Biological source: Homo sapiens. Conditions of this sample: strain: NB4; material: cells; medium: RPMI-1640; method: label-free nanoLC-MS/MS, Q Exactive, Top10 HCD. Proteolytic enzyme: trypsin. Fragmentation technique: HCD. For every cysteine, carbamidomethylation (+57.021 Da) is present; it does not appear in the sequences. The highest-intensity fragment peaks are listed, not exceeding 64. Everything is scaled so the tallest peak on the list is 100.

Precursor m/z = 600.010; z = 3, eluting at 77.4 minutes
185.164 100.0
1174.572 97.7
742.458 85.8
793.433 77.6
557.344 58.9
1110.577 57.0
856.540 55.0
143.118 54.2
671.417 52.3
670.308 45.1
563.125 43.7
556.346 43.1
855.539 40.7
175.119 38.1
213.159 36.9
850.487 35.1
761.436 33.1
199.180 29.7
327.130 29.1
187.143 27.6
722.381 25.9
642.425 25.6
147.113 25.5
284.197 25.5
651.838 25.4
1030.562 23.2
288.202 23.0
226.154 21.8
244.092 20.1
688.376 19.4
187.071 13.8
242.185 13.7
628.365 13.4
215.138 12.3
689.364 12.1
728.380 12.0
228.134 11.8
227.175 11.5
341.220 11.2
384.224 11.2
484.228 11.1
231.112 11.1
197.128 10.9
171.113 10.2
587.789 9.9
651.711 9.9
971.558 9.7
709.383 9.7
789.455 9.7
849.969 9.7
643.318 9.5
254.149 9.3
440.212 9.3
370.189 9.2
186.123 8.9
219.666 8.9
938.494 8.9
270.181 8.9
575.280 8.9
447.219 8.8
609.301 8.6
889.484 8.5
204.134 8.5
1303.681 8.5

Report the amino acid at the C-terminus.
Lysine [K].

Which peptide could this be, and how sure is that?
VLGLIKPLEM(+15.99)LQDQGK, 99%

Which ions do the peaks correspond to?
147.113 = y1, 185.164 = a2, 186.123 = y2-H2O, 204.134 = y2, 213.159 = b2, 242.185 = a3, 270.181 = b3, 284.197 = int(LGL), 447.219 = y4, 575.280 = y5, 587.789 = y10++, 643.318 = y11-NH3++, 651.838 = y11++, 761.436 = y14-CH4SO++, 793.433 = y14++, 849.969 = y15++, 1110.577 = y10-CH4SO, 1174.572 = y10

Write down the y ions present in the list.
y1, y2, y4, y5, y10, y11, y14 and y15.